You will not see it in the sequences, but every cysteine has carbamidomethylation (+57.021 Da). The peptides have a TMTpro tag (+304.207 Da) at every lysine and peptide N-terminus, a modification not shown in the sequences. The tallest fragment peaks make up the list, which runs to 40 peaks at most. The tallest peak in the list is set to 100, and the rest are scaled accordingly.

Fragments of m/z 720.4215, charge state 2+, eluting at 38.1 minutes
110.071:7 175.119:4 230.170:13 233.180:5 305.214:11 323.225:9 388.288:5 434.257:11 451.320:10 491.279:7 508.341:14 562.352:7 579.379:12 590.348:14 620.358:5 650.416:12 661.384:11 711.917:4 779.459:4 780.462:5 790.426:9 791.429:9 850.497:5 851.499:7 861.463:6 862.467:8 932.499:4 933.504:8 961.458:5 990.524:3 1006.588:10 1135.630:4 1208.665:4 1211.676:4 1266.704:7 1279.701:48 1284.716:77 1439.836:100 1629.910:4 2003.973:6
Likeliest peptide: Q[+0.9840]GVAEAAGK - near certain
Monoisotopic mass: 1438.8277 Da; Precursor error: +0.5 ppm; Cleavages seen: 8 of 8; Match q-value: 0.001; From protein: Alpha-synuclein (Snca, P37377); Position in protein: 24-32; Taxon: Rattus norvegicus; Order not shown by the fragments: none
Fragment matches:
m/z 305.214: cleaved tag
m/z 434.257: b1+
m/z 451.320: y1+
m/z 491.279: b2+
m/z 508.341: y2+
m/z 562.352: a3+
m/z 579.379: y3+
m/z 590.348: b3+
m/z 650.416: y4+
m/z 661.384: b4+
m/z 779.459: y5+
m/z 790.426: b5+
m/z 791.429: b5+ 13C
m/z 850.497: y6+
m/z 861.463: b6+
m/z 932.499: b7+
m/z 1006.588: y8+
m/z 1439.836: parent+

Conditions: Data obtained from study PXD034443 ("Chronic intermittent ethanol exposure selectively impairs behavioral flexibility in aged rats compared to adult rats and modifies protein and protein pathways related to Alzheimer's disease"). The sample was sourced from Rattus norvegicus. Sample details: material: hippocampus; time: young adult (8 weeks old at start); tmt mix: ethanol gavage and water gavage rats; fraction: 18. Digestion enzyme: trypsin. The mass spectrometer was Q Exactive HF.